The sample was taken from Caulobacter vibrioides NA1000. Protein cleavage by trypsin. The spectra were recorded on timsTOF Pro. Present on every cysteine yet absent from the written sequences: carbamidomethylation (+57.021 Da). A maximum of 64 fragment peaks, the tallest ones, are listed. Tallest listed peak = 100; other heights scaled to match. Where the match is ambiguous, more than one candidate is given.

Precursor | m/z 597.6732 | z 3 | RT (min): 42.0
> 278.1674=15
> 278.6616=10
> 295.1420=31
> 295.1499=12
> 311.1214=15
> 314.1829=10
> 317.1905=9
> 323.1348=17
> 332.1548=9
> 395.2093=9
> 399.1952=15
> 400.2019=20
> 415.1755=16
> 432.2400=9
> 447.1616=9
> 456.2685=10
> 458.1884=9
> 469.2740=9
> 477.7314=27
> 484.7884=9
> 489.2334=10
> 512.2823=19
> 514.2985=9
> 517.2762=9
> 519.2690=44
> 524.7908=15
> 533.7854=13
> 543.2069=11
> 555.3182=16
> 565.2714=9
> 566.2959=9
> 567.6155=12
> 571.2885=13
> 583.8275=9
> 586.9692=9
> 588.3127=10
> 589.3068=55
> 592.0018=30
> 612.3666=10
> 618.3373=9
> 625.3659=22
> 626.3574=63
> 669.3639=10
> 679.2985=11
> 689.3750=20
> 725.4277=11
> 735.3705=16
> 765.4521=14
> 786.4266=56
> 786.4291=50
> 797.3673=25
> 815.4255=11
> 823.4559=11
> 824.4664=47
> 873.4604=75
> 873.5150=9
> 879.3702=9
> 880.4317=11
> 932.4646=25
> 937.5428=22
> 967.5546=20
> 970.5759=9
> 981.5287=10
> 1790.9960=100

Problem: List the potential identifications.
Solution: KGAALNAVQ[+0.9840]IAQLLHDK
Estimated confidence: 99%

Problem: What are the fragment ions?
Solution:
y3 399.20
y4 512.28
y5 625.37
y7 824.47
y8 937.54
y8^2 469.27
b6 555.32
b6^2 278.17
b7 626.36
b8 725.43
b10 967.55
b12^2 583.83
b15^2 765.45
y9-H2O^2 524.79
y16-NH3^2 823.46
precursor-NH3^3 592.00
precursor 1791.00

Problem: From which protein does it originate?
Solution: Aspartate-semialdehyde dehydrogenase (asd, A0A0H3C356), residues 317 to 333.